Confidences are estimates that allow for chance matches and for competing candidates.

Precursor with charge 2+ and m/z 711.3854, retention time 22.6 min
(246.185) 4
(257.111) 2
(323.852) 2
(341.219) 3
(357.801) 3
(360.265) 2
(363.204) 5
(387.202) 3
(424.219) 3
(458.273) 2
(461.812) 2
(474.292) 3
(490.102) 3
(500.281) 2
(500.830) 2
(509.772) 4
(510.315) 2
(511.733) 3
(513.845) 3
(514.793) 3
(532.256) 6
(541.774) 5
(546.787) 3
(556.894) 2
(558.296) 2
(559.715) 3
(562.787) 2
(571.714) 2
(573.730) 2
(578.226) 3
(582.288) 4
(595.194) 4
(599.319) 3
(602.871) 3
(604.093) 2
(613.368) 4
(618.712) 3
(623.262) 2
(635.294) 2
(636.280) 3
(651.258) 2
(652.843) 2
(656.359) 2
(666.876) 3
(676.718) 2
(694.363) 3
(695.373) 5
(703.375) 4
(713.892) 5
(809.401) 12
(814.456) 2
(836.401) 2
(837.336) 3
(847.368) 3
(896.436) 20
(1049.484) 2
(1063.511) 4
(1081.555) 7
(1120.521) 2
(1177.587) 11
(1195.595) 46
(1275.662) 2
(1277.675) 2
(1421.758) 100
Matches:
* LINK(+57.02)SDGYDIVK (90%)
Molecular formula: C63H104N16O21
Calculated mass: 1420.7562 Da
Share of listed intensity explained: 63%
Bonds covered: 8 of 11
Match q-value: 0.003
Taxon: Caulobacter vibrioides
Marked peaks:
  1421.758 precursor
  1195.595 y10
  896.436 y8
  809.401 y7
  1177.587 y10-H2O
  1081.555 y9
  532.256 b9++
  613.368 b5
  1063.511 b9
  246.185 y2
  474.292 y4
  387.202 int NK(+57.02)S
  341.219 b3
  1275.662 b11
  500.281 int INK(+57.02)S

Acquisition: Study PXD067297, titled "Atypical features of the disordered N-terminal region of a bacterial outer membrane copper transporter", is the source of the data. The biological source of the sample is Caulobacter vibrioides NA1000. The sample: strain: NA1000; medium: PYE. Enzymatic digestion was performed using trypsin. The measurements were made on timsTOF Pro.